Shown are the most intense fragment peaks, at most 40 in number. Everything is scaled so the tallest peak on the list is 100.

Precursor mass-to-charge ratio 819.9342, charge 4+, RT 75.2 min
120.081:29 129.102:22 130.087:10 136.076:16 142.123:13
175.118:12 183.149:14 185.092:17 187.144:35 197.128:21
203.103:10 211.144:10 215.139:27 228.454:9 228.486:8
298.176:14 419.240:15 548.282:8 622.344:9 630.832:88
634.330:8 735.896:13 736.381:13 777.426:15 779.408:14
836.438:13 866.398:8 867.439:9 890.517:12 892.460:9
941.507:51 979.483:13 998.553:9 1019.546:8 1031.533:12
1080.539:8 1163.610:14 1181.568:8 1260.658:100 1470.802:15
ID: LTTTSGVQDELHLPLNSPLPGSELTKEPFR, highly likely
Modifications: none
Elemental formula: C145H234N38O48
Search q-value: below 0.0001
Organism: Homo sapiens
Fragment matches: [(120.08, "Imm-F"), (175.12, "y1"), (183.15, "int LP-CO"), (185.09, "int SP"), (187.14, "a2"), (197.13, "b2-H2O"), (203.10, "int TT"), (211.14, "int LP"), (215.14, "b2"), (298.18, "b3-H2O"), (419.24, "y3"), (548.28, "y4"), (630.83, "y11++"), (735.90, "y13++"), (777.43, "y6"), (779.41, "y14++"), (836.44, "y15++"), (890.52, "y7"), (941.51, "y17++"), (1019.55, "y8"), (1163.61, "y10"), (1260.66, "y11"), (1470.80, "y13")]

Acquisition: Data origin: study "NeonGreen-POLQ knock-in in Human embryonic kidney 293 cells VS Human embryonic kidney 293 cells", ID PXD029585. The sample under study is from Homo sapiens. Experimental condition: strain: HEK-293T; material: nuclear extract; extract: mNeonGreen-Trap immunoprecipitation. The proteins were cleaved with trypsin. Fragment spectra were generated by HCD and measured on Orbitrap Exploris 480.